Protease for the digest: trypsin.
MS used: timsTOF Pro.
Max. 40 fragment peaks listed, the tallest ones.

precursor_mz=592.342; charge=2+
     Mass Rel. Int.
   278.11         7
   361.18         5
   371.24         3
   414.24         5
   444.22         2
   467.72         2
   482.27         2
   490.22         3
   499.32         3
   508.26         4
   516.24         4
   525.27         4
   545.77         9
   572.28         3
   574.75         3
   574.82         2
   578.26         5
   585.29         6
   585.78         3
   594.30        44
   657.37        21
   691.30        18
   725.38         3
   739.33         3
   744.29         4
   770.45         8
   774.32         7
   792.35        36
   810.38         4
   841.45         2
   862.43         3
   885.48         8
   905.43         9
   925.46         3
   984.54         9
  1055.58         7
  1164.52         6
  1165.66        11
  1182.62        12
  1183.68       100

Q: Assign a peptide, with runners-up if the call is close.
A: KAVDIGTQPVR
Probability correct: 0.99

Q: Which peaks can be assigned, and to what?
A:
- y3+, 371.24
- y6+, 657.37
- y7+, 770.45
- y8+, 885.48
- y9+, 984.54
- y10+, 1055.58
- y4-NH3+, 482.27
- precursor+, 1183.68